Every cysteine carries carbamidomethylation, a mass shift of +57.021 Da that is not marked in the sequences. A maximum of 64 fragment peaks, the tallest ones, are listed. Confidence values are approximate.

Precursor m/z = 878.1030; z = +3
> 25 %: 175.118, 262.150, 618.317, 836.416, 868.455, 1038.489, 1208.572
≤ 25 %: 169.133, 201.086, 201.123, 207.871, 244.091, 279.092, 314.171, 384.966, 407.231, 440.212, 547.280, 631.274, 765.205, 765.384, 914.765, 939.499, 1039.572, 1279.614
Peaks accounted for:
| m/z | ion |
|---|---|
| 175.118 | y1 |
| 262.150 | y2 |
| 547.280 | y5 |
| 618.317 | y6 |
| 765.384 | y7 |
| 836.416 | y8 |
| 1038.489 | y10 |
| 1279.614 | y13 |
| 244.091 | b2 |
| 440.212 | b4 |
| 201.123 | LS internal |
| 631.274 | PGM[+15.9949]TLD internal |
Candidate: ENPVPGM[+15.9949]TLDAVLAGLSDAFAGIDSR
Certainty: 0.45
Lower-ranked matches: ENPVPGM[+15.9949]TLDAVLAGLSDAFAGLDSR, 0.45
The sequence fits with Ile and with Leu.

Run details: Sampled organism(s): Pseudomonas aeruginosa PAO1. Sample conditions: material: cells; medium: M9 minimal medium; time: 16 h (mid-log phase). Digestion protease: trypsin. Data were collected on Q Exactive.